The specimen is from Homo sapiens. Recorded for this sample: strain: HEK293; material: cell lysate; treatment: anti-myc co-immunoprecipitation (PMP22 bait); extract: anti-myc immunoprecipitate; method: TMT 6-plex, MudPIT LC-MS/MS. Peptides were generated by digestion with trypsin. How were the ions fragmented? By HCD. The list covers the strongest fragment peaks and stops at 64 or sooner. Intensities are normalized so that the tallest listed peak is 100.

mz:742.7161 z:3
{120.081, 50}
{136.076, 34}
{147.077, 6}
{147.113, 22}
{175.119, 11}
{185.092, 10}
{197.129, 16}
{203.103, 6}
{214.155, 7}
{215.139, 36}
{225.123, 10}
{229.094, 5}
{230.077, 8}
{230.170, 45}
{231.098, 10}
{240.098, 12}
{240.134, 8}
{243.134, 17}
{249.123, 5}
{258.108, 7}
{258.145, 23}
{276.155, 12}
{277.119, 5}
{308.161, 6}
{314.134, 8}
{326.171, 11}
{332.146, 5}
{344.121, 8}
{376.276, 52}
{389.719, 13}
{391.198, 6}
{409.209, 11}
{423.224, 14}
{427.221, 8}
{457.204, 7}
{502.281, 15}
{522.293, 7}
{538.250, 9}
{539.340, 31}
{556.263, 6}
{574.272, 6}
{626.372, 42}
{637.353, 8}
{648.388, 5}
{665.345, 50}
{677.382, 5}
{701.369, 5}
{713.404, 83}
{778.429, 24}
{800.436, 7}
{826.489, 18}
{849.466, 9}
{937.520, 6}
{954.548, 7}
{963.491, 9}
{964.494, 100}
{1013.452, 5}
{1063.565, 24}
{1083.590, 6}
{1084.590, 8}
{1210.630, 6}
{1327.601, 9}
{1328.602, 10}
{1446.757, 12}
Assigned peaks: {"136.076": "imm. Y", "215.139": "a2", "225.123": "b2-H2O", "230.170": "cleaved tag", "243.134": "b2", "314.134": "int(TTE-H2O)", "326.171": "b3-H2O", "332.146": "int(TTE)", "344.121": "int(DNN)", "376.276": "y1", "427.221": "b4-H2O", "457.204": "int(IDNN)", "539.340": "y2", "556.263": "b5-H2O", "574.272": "b5", "626.372": "y3", "713.404": "y4", "826.489": "y5", "937.520": "y6-NH3", "954.548": "y6", "1013.452": "b9-NH3", "1083.590": "y7", "1084.590": "y7 13C"}
First choice: ELTTEIDNNIEQISSYK(+229.16)
Certainty: 99%
Modifications: a TMT 6/10/11-plex tag on K17
Molecular formula: C93[13C]4H157N22[15N]O36
Calculated monoisotopic mass: 2225.1266 Da
Precursor mass error: -0.1 ppm
Intensity explained: 44%
Backbone bonds with an ion: 9 of 16
Taxon: Homo sapiens
Precursor neutral mass: 2225.126 Da
Order taken from the database: E1-L2, T3-E5, I6-I10